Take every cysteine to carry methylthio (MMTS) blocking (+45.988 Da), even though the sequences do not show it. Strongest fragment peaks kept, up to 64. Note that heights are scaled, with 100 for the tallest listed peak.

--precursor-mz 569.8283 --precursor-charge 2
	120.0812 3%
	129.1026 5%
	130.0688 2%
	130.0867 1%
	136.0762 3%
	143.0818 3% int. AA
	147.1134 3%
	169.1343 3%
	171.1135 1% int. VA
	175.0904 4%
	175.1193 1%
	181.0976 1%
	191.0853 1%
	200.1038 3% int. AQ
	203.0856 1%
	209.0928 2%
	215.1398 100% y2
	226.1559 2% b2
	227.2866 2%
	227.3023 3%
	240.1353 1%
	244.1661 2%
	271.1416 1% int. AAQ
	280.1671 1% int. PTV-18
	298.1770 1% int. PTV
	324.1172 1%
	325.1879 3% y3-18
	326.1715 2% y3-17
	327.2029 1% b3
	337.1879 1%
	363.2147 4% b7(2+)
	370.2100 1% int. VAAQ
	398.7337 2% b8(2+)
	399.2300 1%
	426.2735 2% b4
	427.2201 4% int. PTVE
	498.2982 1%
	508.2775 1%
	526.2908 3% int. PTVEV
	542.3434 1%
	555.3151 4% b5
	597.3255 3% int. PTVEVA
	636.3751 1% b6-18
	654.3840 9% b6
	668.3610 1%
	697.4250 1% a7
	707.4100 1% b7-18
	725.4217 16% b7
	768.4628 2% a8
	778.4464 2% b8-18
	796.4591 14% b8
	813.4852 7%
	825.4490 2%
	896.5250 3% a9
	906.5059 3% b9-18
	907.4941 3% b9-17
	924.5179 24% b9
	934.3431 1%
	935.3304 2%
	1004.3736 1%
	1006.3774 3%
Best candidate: KPTVEVAAQPV, 99%
Mass error: +2.3 ppm
Observed mass: 1137.642 Da
Residues the ladder does not order: K1-P2, P10-V11

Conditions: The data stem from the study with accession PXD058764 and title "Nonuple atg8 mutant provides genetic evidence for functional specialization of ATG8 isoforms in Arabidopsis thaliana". Sample species: Arabidopsis thaliana. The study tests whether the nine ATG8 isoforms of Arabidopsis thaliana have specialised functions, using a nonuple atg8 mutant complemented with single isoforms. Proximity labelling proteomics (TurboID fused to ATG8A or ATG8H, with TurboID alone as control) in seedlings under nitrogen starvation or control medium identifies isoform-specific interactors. Experimental condition: strain: Col-0; material: seedlings, 7-day-old; extract: streptavidin pull-down of biotinylated proteins, on-bead trypsin digest. Digestion protease: trypsin. Tandem mass spectra were obtained on Orbitrap Exploris 480 by means of HCD fragmentation.